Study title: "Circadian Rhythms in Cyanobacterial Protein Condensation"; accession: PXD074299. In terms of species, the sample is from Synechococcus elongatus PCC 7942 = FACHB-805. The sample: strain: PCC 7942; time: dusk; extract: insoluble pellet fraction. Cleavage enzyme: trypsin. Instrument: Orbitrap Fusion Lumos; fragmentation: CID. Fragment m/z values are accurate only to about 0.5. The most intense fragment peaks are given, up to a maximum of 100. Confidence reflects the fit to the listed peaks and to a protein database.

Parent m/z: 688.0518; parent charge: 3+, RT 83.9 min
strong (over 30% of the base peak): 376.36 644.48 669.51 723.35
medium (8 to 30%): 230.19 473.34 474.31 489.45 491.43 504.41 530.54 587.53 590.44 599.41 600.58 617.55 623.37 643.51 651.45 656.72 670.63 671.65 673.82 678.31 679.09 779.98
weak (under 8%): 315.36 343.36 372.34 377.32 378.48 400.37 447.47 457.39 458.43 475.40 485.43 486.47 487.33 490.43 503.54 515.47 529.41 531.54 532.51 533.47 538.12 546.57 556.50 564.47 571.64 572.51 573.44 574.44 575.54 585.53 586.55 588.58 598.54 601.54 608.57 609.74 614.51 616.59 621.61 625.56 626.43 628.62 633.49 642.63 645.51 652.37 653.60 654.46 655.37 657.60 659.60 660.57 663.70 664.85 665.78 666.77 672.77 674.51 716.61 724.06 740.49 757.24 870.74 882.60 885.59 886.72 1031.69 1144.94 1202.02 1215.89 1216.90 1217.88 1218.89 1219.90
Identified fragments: 376.36 [y1 +K[TMT6plex]] | 504.41 [y2 +Q] | 617.55 [y3 +L] | 716.61 [y4 +V] | 503.54 [y7^2+ +SAM] | 489.45 [b2 +[TMT6plex]-VC[Carbamidomethyl]] | 590.44 [b3 +T] | 673.82 [b10^2+] | 723.35 [b11^2+ +V] | 779.98 [b12^2+ +L] | 600.58 [y3-NH3] | 669.51 [b4-H2O] | 599.41 [b9-H2O^2+ or y3-H2O] | 377.32 [y1 iso1] | 490.43 [b2 iso1] | 601.54 [y3-NH3 iso1] | 670.63 [b4-H2O iso1]
Interpretation: [TMT6plex]-VC[Carbamidomethyl]TPQEISAMVLQK[TMT6plex]
Est. probability: 0.99
Other possibilities: none
Chemical formula: C84[13C]8H158N20[15N]2O26S2
Calculated mass: 2061.1368 Da
Mass error: -1.6 ppm
Bonds covered: 7 of 13
Observed mass: 2061.134 Da
Order not shown by the fragments: V1-C2, P4-I7, S8-M10